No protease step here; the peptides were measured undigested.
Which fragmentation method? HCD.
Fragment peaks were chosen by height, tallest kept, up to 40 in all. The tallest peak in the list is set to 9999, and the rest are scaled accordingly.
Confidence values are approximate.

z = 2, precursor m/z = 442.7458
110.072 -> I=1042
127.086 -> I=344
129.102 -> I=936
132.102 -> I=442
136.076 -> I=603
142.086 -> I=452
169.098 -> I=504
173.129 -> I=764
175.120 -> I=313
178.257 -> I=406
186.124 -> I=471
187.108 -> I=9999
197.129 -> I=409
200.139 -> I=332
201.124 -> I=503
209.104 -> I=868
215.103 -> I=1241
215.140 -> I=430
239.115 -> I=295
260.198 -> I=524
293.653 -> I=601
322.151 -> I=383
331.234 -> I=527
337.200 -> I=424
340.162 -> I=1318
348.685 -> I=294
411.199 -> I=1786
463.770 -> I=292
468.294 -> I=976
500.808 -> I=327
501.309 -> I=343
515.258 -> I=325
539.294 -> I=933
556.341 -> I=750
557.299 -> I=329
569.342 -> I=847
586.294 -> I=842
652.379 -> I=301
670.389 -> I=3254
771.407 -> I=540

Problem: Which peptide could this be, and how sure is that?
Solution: DVTTHAKI
Confidence: 99%
Close rivals: n/a

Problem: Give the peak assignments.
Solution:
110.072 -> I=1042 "imm H"
127.086 -> I=344 "?"
129.102 -> I=936 "?"
132.102 -> I=442 "y1"
136.076 -> I=603 "?"
142.086 -> I=452 "?"
169.098 -> I=504 "?"
173.129 -> I=764 "internal VT-28"
175.120 -> I=313 "?"
178.257 -> I=406 "?"
186.124 -> I=471 "?"
187.108 -> I=9999 "a2"
197.129 -> I=409 "?"
200.139 -> I=332 "internal AK"
201.124 -> I=503 "internal VT"
209.104 -> I=868 "internal HA"
215.103 -> I=1241 "b2"
215.140 -> I=430 "?"
239.115 -> I=295 "internal TH"
260.198 -> I=524 "y2"
293.653 -> I=601 "?"
322.151 -> I=383 "internal TTH-18"
331.234 -> I=527 "y3"
337.200 -> I=424 "internal HAK"
340.162 -> I=1318 "internal TTH"
348.685 -> I=294 "?"
411.199 -> I=1786 "internal TTHA"
463.770 -> I=292 "?"
468.294 -> I=976 "y4"
500.808 -> I=327 "?"
501.309 -> I=343 "?"
515.258 -> I=325 "?"
539.294 -> I=933 "?"
556.341 -> I=750 "?"
557.299 -> I=329 "?"
569.342 -> I=847 "y5"
586.294 -> I=842 "?"
652.379 -> I=301 "y6-18"
670.389 -> I=3254 "y6"
771.407 -> I=540 "?"

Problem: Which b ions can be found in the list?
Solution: b2.

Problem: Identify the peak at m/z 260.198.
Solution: The signal at m/z 260.198 is annotated y2: the last 2 residues (KI), charge 1+.